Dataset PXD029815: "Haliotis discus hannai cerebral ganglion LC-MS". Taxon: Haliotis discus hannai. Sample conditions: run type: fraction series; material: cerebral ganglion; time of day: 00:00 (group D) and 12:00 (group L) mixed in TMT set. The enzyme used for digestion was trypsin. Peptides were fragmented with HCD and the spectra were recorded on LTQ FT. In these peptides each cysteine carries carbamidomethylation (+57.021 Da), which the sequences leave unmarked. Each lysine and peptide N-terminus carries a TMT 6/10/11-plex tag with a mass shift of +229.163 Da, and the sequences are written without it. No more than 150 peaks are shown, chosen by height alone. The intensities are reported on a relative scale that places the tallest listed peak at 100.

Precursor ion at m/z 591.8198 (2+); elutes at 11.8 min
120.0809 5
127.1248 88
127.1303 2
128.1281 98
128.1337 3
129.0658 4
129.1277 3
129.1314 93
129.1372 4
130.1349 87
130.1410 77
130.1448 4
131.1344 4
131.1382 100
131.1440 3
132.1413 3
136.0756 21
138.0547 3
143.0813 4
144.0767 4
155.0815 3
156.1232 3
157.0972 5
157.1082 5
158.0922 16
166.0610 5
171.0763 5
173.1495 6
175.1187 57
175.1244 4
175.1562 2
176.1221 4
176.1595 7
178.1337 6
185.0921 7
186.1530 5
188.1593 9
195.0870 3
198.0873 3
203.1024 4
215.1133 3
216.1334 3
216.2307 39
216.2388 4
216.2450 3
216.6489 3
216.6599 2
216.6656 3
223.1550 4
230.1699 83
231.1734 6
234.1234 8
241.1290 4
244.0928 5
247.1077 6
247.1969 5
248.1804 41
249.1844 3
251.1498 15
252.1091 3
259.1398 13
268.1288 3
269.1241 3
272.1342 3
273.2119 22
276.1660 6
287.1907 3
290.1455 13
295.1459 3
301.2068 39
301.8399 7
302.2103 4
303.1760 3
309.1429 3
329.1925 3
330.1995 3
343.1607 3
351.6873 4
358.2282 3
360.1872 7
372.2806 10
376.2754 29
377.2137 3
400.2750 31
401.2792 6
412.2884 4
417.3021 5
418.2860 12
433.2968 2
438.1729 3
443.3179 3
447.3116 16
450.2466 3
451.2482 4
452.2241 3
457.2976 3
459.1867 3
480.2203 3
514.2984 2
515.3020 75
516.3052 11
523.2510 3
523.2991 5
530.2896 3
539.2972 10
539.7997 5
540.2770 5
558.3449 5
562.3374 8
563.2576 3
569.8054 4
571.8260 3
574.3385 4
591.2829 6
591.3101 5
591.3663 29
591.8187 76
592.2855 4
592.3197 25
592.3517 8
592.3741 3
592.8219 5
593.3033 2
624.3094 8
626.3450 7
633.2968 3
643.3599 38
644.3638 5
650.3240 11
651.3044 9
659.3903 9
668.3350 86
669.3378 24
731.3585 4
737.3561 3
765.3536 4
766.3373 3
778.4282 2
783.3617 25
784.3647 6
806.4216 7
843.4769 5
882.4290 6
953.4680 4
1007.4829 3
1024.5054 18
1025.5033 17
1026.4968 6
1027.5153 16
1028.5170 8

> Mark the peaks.
127.1248 → reporter ion
127.1303 → reporter ion
128.1281 → reporter ion
128.1337 → reporter ion
129.1277 → reporter ion
129.1314 → reporter ion
129.1372 → reporter ion
130.1349 → reporter ion
130.1410 → reporter ion
130.1448 → reporter ion
131.1344 → reporter ion
131.1382 → reporter ion
131.1440 → reporter ion
132.1413 → reporter ion M+1
136.0756 → Imm-Y
157.1082 → y1-H2O
158.0922 → y1-NH3
175.1187 → y1
176.1221 → y1 M+1
185.0921 → int(TT-H2O)
203.1024 → int(TT)
230.1699 → intact tag
231.1734 → intact tag M+1
244.0928 → int(N[Deamidated]Q)
259.1398 → y2-NH3
273.2119 → a1
276.1660 → y2
301.2068 → b1
302.2103 → b1 M+1
343.1607 → int(VN[Deamidated]Q)
360.1872 → y3-NH3
372.2806 → a2
377.2137 → y3
400.2750 → b2
401.2792 → b2 M+1
515.3020 → b3
516.3052 → b3 M+1
523.2510 → y4-NH3
540.2770 → y4
591.8187 → precursor 2+
592.3197 → precursor 2+ M+1
592.8219 → precursor 2+ M+2
643.3599 → b4
644.3638 → b4 M+1
650.3240 → y5-H2O
651.3044 → y5-NH3
668.3350 → y5
669.3378 → y5 M+1
765.3536 → y6-H2O
766.3373 → y6-NH3
778.4282 → a5
783.3617 → y6
784.3647 → y6 M+1
806.4216 → b5
882.4290 → y7

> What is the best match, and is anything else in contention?
AVN[Deamidated]QYTTR (confident, 99%)